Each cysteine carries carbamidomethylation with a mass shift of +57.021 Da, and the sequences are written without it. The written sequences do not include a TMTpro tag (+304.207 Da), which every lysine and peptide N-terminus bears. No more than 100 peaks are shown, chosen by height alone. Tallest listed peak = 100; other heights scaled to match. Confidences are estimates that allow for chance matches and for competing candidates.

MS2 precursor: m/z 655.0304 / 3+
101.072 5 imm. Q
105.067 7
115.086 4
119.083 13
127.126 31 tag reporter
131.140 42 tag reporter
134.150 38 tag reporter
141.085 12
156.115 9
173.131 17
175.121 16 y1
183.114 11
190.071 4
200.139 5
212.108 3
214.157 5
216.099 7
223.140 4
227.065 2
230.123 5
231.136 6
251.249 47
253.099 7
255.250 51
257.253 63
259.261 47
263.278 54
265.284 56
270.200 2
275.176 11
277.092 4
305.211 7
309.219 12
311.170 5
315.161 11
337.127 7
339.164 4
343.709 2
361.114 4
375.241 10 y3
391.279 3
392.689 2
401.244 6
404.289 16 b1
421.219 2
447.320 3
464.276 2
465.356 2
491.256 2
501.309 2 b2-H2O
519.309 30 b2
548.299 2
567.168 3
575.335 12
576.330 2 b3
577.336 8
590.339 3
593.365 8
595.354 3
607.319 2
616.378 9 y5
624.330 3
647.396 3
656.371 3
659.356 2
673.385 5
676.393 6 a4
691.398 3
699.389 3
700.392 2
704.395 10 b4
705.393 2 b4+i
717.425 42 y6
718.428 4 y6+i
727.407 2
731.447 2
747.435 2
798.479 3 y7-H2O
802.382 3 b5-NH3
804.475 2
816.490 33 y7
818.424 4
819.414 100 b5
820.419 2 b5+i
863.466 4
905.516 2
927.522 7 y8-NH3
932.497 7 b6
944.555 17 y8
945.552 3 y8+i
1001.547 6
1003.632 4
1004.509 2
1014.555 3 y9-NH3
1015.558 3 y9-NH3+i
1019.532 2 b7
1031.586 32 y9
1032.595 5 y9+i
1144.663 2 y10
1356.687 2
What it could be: {"VDGQDISQVTQISLR": "almost certain"}
Modifications: only the fixed ones
Elemental formula: C77[13C]7H144N22[15N]2O29
Mass error: -0.7 ppm
Explained intensity: 44%
Backbone bonds with an ion: 12 of 14
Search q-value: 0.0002
Neutral mass: 1962.069 Da
Stretches of unproven order: Q11-I12, S13-L14

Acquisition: The biological source of the sample is Cricetulus griseus. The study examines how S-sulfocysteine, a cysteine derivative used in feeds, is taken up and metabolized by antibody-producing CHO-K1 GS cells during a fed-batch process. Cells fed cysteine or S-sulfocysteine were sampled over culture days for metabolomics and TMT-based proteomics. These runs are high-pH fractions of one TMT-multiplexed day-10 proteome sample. Peptides were generated by digestion with trypsin. Spectra from timsTOF Pro.